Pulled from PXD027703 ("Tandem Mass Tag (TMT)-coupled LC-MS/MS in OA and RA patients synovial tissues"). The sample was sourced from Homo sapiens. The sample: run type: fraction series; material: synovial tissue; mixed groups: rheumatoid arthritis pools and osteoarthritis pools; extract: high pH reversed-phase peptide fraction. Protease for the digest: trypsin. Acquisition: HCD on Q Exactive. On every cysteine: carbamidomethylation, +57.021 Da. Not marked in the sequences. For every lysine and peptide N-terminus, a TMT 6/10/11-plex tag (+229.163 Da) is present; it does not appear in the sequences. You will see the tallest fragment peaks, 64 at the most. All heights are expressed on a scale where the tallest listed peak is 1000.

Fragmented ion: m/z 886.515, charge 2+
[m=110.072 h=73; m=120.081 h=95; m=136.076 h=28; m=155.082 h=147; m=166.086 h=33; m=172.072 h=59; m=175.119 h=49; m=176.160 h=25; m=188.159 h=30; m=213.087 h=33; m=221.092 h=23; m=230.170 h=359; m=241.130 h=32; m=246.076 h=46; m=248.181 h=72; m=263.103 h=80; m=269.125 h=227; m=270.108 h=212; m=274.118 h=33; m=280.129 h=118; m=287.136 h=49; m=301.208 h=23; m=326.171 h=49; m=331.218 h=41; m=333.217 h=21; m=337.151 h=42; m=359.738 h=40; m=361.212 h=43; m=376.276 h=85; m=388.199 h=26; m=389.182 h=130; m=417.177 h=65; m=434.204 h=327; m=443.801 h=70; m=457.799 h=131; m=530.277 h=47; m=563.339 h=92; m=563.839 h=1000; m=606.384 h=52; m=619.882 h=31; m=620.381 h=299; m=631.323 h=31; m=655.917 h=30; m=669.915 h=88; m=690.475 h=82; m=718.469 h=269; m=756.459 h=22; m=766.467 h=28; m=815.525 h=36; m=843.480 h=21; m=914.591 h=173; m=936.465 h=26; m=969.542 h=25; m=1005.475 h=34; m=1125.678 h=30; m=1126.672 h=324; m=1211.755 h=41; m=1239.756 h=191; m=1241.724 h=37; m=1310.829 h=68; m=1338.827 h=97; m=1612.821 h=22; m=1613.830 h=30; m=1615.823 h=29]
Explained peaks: 166.09: y1 +F, 280.13: y2 +N, 337.15: y3 +G, 434.20: y4 +P, 361.21: b1 +M, 718.47: b2 +K, 815.53: b3 +P, 914.59: b4 +V, 1126.67: b6 +PD, 563.84: b6 2+, 1239.76: b7 +L, 620.38: b7 2+, 1338.83: b8 +V, 669.92: b8 2+, 263.10: y2-NH3, 417.18: y4-NH3, 333.22: a1, 690.48: a2, 1211.76: a7, 1310.83: a8, 155.08: int PG, 172.07: int GN, 213.09: int PD, 269.13: int PGN, 326.17: int PDL, 120.08: immonium F, 230.17: whole tag
Possible sequences:
#1 MKPVPDLVPGNF (prob. 99%)
PTMs: only the fixed ones
Elemental formula: C77[13C]8H136N16[15N]2O20S
Bonds covered: 10 of 11
Protein match: Fibrinogen alpha chain (FGA, P02671)
Precursor neutral mass: 1771.015 Da
Peptide ends: one end was not made by the enzyme